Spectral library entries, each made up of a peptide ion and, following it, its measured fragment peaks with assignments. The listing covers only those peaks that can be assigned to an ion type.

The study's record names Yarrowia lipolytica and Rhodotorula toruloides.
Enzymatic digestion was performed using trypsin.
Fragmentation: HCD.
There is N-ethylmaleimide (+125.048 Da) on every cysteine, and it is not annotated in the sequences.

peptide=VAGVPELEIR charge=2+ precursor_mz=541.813
143.117 8 a2
171.112 11 b2
175.119 1 y1
200.139 1 a3
228.134 28 b3
288.203 3 y2
299.207 29 a4
327.202 10 b4
378.716 16 y6²⁺
513.300 1 y4-NH3
530.329 3 y4
659.373 2 y5
739.401 1 y6-NH3
756.423 100 y6
912.512 18 y8
983.548 4 y9
Assignment confidence: 0.99

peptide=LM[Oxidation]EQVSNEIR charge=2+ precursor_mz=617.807
175.118 16 y1
197.129 5 b2-CH4SO
261.126 18 b2
288.203 12 y2
390.167 8 b3
518.228 10 b4
585.807 21 precursor-CH4SO²⁺
717.387 34 y6
828.419 6 y7-NH3
845.447 28 y7
974.486 100 y8
Assignment confidence: 0.99

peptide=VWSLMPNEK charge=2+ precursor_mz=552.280
129.101 1 y1-H2O
147.112 2 y1
159.090 6 immonium W
201.122 1 int(SL)
212.101 1 int(PN)
258.159 24 a2
274.117 2 int(WS)
276.154 2 y2
286.154 29 b2
332.163 1 int(SLM)
341.145 4 int(PNE)
355.174 4 b3-H2O
373.185 5 b3
390.198 2 y3
400.701 7 y7-H2O²⁺
468.257 2 b4-H2O
469.240 2 y4-H2O
470.226 3 y4-NH3
487.250 38 y4
493.740 2 y8-H2O²⁺
494.234 11 y8-NH3²⁺
502.747 3 y8²⁺
543.273 4 precursor-H2O²⁺
600.277 1 y5-H2O
618.291 17 y5
731.374 13 y6
800.395 3 y7-H2O
818.406 100 y7
986.474 2 y8-H2O
1004.485 9 y8
Assignment confidence: 0.99